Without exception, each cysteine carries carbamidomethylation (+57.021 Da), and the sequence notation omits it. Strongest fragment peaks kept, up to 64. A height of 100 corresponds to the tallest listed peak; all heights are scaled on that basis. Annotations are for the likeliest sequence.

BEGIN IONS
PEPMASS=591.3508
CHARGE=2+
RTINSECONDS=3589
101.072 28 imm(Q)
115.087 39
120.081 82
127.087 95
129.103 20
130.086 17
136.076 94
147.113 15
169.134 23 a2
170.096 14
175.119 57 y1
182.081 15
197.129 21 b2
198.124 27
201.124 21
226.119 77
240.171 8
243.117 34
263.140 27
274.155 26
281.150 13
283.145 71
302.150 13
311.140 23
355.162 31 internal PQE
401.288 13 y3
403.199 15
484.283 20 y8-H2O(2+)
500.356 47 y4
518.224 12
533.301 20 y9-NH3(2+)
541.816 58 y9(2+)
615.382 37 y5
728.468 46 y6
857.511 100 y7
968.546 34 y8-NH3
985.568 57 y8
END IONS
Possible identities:
- VPQELDVLLR (very high, 99%)
Mods: none | Elemental formula: C53H92N14O16 | Explained intensity: 44% | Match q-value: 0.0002 | Taxon: Equus caballus | Measured neutral mass: 1180.687 Da | Order not fixed by the main ion series: none

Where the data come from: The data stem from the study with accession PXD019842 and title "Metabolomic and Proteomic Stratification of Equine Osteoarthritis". The biological source of the sample is Equus caballus. Conditions of this sample: material: synovial fluid; extract: ProteoMiner depleted. Proteins were cut into peptides with trypsin. Instrument: Q Exactive.